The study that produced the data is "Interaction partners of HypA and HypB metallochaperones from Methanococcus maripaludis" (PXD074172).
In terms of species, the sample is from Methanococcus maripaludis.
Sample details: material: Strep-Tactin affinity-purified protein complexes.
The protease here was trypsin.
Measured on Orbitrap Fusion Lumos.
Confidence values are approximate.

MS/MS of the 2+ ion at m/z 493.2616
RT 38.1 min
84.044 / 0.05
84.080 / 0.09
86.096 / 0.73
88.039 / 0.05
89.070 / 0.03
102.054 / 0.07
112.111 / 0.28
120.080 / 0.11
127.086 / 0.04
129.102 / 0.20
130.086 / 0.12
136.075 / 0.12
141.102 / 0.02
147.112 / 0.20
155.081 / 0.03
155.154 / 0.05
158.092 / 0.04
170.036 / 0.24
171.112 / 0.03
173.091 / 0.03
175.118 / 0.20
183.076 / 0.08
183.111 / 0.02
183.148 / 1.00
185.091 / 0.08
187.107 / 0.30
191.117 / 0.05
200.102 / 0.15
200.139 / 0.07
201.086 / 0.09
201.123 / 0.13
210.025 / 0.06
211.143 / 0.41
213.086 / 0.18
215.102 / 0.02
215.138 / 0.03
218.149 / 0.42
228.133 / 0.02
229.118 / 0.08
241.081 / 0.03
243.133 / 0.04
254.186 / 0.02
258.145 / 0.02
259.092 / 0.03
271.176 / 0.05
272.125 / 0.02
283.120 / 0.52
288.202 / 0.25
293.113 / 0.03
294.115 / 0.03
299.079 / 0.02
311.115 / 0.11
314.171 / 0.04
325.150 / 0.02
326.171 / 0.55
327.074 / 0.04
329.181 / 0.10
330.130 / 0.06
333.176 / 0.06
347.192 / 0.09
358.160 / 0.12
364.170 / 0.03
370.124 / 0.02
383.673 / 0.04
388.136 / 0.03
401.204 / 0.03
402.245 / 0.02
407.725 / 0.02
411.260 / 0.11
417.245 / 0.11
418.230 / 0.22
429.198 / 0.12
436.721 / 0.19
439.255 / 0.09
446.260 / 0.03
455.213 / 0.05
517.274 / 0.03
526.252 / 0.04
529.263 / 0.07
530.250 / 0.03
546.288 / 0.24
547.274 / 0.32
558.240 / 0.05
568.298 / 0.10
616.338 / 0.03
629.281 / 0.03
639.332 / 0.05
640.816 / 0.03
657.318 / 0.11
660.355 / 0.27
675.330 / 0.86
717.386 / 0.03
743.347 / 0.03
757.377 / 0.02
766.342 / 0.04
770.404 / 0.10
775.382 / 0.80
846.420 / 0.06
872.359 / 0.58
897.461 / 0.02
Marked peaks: y1 +K = 147.11; y2 +A = 218.15; y3 +E = 347.19; y4 +A = 418.23; y5 +E = 547.27; y6 +I = 660.36; y7 +D = 775.38; y8 +A = 846.42; b2 +[Delta:H(2)C(2)]-LA = 211.14; b3 +D = 326.17; b4 +I = 439.26; b5 +E = 568.30; b6 +A = 639.33; y1-H2O = 129.10; y1-NH3 = 130.09; y2-H2O = 200.14; y2-NH3 = 201.12; y3-H2O = 329.18; y4-NH3 = 401.20; y5-H2O = 529.26; y5-NH3 = 530.25; y7-H2O = 757.38; a1 = 112.11; a2 = 183.15; a4 = 411.26; EA-CO internal = 173.09; EA-H2O internal = 183.08; EA internal = 201.09; IE-CO internal = 215.14; DI internal = 229.12; IE internal = 243.13; AEA internal = 272.13; IEA internal = 314.17; EAE internal = 330.13; DIE internal = 358.16; ADIE internal = 429.20; imm E-H2O = 84.04; imm K-NH3 = 84.08; imm L/I = 86.10; imm D = 88.04; imm E = 102.05
Rank 1: [Delta:H(2)C(2)]-LADIEAEAK
Assignment confidence: probable
Theoretical neutral mass: 984.5128 Da
Precursor mass error: -4.2 ppm
Explained intensity: 56%
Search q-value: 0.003
Source protein: S-layer protein (slp, Q6M088)
Position in protein: 477-485
Taxon: Methanococcus maripaludis
Measured neutral mass: 984.509 Da
Stretches of unproven order: none